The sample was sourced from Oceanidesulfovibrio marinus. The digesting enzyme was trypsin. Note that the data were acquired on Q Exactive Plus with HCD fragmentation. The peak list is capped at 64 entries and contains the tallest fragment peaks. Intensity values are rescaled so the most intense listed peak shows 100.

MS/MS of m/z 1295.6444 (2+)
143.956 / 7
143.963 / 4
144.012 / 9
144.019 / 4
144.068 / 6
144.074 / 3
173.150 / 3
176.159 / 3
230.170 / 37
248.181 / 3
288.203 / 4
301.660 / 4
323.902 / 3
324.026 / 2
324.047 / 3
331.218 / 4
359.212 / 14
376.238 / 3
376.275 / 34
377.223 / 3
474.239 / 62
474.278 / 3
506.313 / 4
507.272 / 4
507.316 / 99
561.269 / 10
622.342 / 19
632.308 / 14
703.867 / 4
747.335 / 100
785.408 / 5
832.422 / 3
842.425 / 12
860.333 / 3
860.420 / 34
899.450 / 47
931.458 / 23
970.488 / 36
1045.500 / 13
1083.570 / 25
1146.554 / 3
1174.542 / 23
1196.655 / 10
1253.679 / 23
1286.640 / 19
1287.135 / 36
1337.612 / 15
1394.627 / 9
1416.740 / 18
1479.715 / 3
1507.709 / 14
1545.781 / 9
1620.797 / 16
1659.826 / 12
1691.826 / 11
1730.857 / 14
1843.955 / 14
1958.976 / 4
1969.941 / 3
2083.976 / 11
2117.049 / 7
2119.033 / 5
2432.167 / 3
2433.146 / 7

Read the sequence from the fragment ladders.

A precursor at m/z 1295.6444 with charge 2+ means a neutral mass of 2589.274 Da.

y series, C-terminal end first, starting from the mass of water plus a proton (19.018):
y1 376.275: +357.257 = K(+229.16)
y2 507.316: +131.041 = M
y3 622.342: +115.026 = D
y4 785.408: +163.066 = Y
y5 842.425: +57.017 = G
y6 899.450: +57.025 = G
y7 970.488: +71.038 = A
y8 1083.570: +113.082 = L/I
y9 1196.655: +113.085 = L/I
y10 1253.679: +57.024 = G
y11 1416.740: +163.061 = Y
y12 1545.781: +129.041 = E
y13 1659.826: +114.045 = N
y14 1730.857: +71.031 = A
y15 1843.955: +113.098 = L/I
y16 1958.976: +115.021 = D
y18 2117.049: +158.073 = a gap consistent with A + S, or G + T
Final y -> MH+: 473.23 = a gap consistent with D + E, or M(+15.99) + P, after taking off the terminal +229.16

Reading from the N-terminal end, the b series starts at a proton (1.007):
b1 359.212: +358.205 = E with the terminal +229.16
b2 474.239: +115.027 = D
b3 561.269: +87.030 = S
b4 632.308: +71.039 = A
b5 747.335: +115.027 = D
b6 860.420: +113.085 = L/I
b7 931.458: +71.038 = A
b8 1045.500: +114.042 = N
b9 1174.542: +129.042 = E
b10 1337.612: +163.070 = Y
b11 1394.627: +57.015 = G
b12 1507.709: +113.082 = L/I
b13 1620.797: +113.088 = L/I
b14 1691.826: +71.029 = A
b ion 2083.976: +392.150 = a gap, not read here
Last b ion to MH+ minus water: 488.29 = a gap consistent with K(+229.16) + M

matched_peptide = [TMT6plex]-EDSADIANEYGLLAGGYDMK[TMT6plex]; calculated_mass = 2589.267 Da. Telling L from I takes more than these masses.

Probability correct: 0.99
Explained peaks: tag ion at 230.170 | a1 at 331.218 | b1 at 359.212 | y1 at 376.275 | b2 at 474.239 | y2 at 507.316 | b3 at 561.269 | y3 at 622.342 | b4 at 632.308 | b5 at 747.335 | y4 at 785.408 | a6 at 832.422 | y5 at 842.425 | b6 at 860.420 | y6 at 899.450 | b7 at 931.458 | y7 at 970.488 | b8 at 1045.500 | y8 at 1083.570 | a9 at 1146.554 | b9 at 1174.542 | y9 at 1196.655 | y10 at 1253.679 | precursor-H2O^2+ at 1286.640 | precursor-NH3^2+ at 1287.135 | b10 at 1337.612 | b11 at 1394.627 | y11 at 1416.740 | a12 at 1479.715 | b12 at 1507.709 | y12 at 1545.781 | b13 at 1620.797 | y13 at 1659.826 | b14 at 1691.826 | y14 at 1730.857 | y15 at 1843.955 | y16 at 1958.976 | b18 at 2083.976 | y18 at 2117.049